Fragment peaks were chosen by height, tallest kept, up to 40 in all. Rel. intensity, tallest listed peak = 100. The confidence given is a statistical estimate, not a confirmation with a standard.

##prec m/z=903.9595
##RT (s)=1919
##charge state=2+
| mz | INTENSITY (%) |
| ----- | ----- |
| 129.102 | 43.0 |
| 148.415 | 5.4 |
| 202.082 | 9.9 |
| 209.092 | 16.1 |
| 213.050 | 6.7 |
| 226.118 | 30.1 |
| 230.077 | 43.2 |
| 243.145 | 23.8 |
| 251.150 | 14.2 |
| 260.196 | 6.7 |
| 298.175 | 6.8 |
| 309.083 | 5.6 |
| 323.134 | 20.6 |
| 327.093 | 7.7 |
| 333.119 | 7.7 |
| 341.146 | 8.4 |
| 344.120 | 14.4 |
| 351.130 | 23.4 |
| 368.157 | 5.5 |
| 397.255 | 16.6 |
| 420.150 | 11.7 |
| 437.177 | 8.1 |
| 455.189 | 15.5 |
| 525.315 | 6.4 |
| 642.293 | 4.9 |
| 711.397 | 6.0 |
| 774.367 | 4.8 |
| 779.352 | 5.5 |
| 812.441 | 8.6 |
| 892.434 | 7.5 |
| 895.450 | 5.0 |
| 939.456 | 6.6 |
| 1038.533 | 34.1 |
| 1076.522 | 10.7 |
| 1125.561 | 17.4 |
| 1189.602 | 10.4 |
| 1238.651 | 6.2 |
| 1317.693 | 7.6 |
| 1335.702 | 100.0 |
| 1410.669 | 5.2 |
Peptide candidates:
1. NDNKPLSPETWQHLK (confidence 99%)
Modifications: none | Molecular formula: C80H123N23O25 | Calculated mass: 1805.9060 Da | Backbone bonds with an ion: 11 of 14 | Source protein: Phosphoenolpyruvate carboxykinase (ATP) (pckA, Q8X733) | Residues the ladder does not order: N1-D2, P8-E9, L14-K15
Matched peaks:
129.102 y(1)-18
202.082 a(2)
213.050 b(2)-17
230.077 b(2)
243.145 internal NK
251.150 internal HL
260.196 y(2)
298.175 internal PLS
327.093 b(3)-17
344.120 b(3)
397.255 y(3)
455.189 b(4)-17
525.315 y(4)
711.397 y(5)
774.367 b(13)^2
779.352 internal PETWQH
812.441 y(6)
895.450 precursor-17^2
1038.533 y(8)
1125.561 y(9)
1238.651 y(10)
1317.693 y(11)-18
1335.702 y(11)
1410.669 b(12)

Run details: Organism: Escherichia coli. Proteolytic enzyme: trypsin. Mass spectrometer: Q Exactive. Fragmentation method: HCD.